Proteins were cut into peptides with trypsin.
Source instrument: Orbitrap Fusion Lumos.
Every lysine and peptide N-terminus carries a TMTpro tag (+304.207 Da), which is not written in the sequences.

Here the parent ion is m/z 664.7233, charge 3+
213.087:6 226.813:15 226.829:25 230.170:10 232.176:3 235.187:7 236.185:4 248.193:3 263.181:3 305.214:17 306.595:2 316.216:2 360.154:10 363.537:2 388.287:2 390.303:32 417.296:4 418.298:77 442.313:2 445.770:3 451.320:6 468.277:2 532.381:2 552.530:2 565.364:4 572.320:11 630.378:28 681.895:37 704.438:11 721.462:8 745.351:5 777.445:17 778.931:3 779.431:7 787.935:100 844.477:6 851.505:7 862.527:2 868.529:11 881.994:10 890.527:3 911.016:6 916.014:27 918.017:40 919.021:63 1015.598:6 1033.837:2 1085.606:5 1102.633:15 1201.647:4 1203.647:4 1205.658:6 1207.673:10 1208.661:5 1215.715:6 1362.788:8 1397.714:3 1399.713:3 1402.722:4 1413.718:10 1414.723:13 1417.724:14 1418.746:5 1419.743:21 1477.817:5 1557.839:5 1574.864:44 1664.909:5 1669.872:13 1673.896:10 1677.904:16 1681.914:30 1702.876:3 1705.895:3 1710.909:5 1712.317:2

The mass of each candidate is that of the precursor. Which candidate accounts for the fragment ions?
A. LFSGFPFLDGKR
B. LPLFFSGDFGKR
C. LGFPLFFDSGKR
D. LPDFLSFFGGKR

D, which is LPDFLSFFGGKR. Count of matched b and y ions: 4 for A, 4 for B, 3 for C and 14 for D.

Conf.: confident, 99%
Peaks accounted for:
213.087 → int(PD)
305.214 → tag ion
360.154 → int(PDF)
390.303 → a1
418.298 → b1
630.378 → b3
681.895 → y9^2
704.438 → y4-17
721.462 → y4
777.445 → b4
778.931 → y11-18^2
787.935 → y11^2
851.505 → y5-17
868.529 → y5
890.527 → b5
1015.598 → y6
1085.606 → y7-17
1102.633 → y7
1215.715 → y8
1362.788 → y9
1477.817 → y10
1557.839 → y11-17
1574.864 → y11